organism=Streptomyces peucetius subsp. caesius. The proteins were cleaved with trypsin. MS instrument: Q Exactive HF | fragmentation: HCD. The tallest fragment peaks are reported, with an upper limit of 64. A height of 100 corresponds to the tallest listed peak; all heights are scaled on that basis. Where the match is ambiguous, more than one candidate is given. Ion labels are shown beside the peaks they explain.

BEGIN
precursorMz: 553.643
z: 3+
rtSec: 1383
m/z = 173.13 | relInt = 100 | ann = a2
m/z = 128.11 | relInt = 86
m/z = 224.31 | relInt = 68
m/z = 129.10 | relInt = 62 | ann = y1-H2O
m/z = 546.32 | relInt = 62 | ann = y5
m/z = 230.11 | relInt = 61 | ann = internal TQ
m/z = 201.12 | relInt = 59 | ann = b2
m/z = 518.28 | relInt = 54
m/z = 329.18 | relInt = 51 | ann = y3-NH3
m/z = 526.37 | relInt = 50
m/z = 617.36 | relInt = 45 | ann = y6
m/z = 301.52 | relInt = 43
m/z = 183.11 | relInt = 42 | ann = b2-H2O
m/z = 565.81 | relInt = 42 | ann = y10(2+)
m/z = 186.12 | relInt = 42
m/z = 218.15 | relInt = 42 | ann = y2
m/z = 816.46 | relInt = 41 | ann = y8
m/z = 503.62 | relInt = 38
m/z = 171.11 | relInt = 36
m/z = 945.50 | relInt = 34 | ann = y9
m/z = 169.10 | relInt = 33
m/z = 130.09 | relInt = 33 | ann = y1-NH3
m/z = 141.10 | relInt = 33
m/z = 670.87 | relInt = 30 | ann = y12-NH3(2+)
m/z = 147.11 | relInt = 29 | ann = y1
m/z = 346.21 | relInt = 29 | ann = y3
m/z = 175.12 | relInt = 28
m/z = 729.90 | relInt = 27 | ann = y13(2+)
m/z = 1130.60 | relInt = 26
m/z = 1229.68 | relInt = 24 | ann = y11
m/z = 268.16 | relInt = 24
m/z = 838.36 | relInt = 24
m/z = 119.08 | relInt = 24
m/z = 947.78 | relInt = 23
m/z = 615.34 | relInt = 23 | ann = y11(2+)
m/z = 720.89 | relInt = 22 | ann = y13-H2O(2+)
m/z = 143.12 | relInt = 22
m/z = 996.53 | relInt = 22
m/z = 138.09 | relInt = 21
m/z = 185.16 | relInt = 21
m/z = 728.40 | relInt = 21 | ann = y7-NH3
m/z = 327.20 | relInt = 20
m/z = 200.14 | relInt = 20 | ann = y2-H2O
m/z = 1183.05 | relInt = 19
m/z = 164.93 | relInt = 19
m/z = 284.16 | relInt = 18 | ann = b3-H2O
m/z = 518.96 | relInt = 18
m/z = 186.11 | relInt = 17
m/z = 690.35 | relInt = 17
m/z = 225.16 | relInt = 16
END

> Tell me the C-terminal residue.
Lysine, written K.

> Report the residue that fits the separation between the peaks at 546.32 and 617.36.
The match is alanine (A): gap 71.04, residue mass 71.04.

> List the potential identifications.
VTTQVK(cam)EAQATVQAK
How sure: probable